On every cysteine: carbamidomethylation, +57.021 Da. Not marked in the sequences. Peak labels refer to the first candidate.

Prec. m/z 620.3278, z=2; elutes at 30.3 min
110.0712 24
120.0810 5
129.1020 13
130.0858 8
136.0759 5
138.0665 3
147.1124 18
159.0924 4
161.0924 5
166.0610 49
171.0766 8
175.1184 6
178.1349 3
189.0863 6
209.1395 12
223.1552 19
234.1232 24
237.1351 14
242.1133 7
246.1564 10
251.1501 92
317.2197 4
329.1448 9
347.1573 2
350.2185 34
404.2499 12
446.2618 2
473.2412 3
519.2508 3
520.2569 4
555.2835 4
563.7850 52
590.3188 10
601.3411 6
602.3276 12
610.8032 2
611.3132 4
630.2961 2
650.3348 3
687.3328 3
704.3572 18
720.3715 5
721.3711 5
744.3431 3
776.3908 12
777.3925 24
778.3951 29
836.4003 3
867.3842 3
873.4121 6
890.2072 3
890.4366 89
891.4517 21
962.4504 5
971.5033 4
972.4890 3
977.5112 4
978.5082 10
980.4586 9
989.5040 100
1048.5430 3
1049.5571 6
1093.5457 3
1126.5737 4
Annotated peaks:
- y1, 147.1124
- y3, 317.2197
- y4, 404.2499
- y6, 590.3188
- y7, 704.3572
- y8, 890.4366
- y9, 989.5040
- y10, 1126.5737
- y10(2+), 563.7850
- b2, 251.1501
- b3, 350.2185
- b5, 650.3348
- b7, 836.4003
- b9, 980.4586
- b10, 1093.5457
- y1-18, 129.1020
- y1-17, 130.0858
- y7-17, 687.3328
- y8-17, 873.4121
- b9-18, 962.4504
- a2, 223.1552
- internal-HV-28, 209.1395
- internal-HV, 237.1351
- immonium H, 110.0712
- immonium W, 159.0924
First choice: IHVWNGESGIK
How sure: firm
PTMs: none
Molecular formula: C56H86N16O16
Calculated mass: 1238.6408 Da
Precursor error: +0.2 ppm
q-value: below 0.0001
Source protein: WD repeat-containing protein 82 (WDR82, Q6UXN9)
Organism: Homo sapiens
Observed mass: 1238.641 Da
Order not shown by the fragments: G6-E7

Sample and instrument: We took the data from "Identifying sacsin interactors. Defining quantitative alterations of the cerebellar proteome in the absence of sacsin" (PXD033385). Organisms in this study: Homo sapiens and Mus musculus. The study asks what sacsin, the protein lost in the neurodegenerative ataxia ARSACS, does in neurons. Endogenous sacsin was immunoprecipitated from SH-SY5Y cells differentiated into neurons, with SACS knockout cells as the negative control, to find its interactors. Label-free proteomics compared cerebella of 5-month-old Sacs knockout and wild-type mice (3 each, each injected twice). Sample details: strain: C57BL/6; material: cerebellum; genotype: wild type; extract: whole tissue lysate (8 M urea); method: Orbitrap Exploris 480. Peptides were generated by digestion with trypsin. Ions fragmented via HCD.